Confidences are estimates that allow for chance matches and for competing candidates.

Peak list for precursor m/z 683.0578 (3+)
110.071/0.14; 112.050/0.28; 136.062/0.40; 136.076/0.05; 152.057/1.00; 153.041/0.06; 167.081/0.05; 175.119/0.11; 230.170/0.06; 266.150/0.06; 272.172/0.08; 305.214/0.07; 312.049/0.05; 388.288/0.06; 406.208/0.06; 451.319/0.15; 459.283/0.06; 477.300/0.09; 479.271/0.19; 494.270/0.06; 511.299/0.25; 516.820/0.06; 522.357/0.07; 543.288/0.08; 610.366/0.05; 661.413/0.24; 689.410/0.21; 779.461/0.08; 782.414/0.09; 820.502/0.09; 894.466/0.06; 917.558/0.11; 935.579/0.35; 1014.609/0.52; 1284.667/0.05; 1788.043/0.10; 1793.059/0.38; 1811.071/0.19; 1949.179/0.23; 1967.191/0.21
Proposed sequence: [TMTpro]-K[TMTpro]ES[Phospho]PPPLVPPAAR, probability 99%
PTMs: a TMTpro tag on the N-terminus, a TMTpro tag on K1 and phosphorylation on S3 | Elemental formula: C78[13C]14H154N19[15N]4O26P | Calculated monoisotopic mass: 2046.1524 Da | Precursor error: -0.4 ppm | Source protein: Methylosome protein WDR77 (Wdr77, Q4QR85) | Organism: Rattus norvegicus | Precursor neutral mass: 2046.152 Da | Order taken from the database: K1-S3, P6-L7, P9-A12
Annotation: y1 175.119 | y5 511.299 | y6 610.366 | y8 820.502 | y9 917.558 | y9++ 459.283 | y10 1014.609 | y5-NH3 494.270 | b3-H3PO4 935.579 | b4-H3PO4++ 516.820 | PPA internal 266.150 | tag ion 305.214

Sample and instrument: Sample species: Rattus norvegicus. Sample conditions: material: hippocampus; time: young adult (8 weeks old at start); extract: phosphopeptide enrichment; tmt mix: ethanol gavage and water gavage rats; fraction: 10. Protein digestion was performed with trypsin. Instrument: Q Exactive HF.